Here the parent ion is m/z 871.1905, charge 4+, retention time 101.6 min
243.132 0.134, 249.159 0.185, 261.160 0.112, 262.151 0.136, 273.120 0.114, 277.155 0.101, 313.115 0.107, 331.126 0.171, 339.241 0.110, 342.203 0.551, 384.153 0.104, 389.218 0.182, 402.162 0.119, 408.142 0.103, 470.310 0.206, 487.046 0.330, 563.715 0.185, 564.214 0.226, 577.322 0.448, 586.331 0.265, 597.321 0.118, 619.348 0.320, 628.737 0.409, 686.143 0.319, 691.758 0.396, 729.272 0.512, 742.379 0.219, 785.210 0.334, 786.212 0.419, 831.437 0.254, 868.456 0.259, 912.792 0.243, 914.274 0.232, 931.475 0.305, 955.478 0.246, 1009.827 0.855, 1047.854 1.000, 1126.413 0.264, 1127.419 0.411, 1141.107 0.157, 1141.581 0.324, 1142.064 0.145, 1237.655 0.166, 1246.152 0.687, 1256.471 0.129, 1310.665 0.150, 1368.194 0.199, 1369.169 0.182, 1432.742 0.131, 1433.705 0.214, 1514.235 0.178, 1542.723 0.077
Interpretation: VEILYEDEPLKEYYTLMDIAYIYPWRR
Confidence: 90%
Calculated monoisotopic mass: 3480.7316 Da
Precursor error: +0.4 ppm
Cleavages seen: 9 of 26
Protein's organism: Mus musculus
Residues the ladder does not order: V1-I3, P9-L16, M17-D18, I19-I22, Y23-R27
Peak annotations: 339.241: int(PLK); 342.203: b3; 389.218: y5^2; 408.142: int(YED); 597.321: y4-NH3; 619.348: y9^2; 742.379: y11^2; 955.478: y22^3; 1009.827: y23^3; 1237.655: y19-NH3^2; 1246.152: y19^2; 1310.665: y20^2; 1368.194: y21^2; 1514.235: y23^2

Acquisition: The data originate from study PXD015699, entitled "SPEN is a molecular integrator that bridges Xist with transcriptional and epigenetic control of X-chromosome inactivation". Source organism: Mus musculus. Peptides were produced with trypsin as the protease. The instrument in this experiment was Q Exactive HF-X; ions were fragmented by HCD.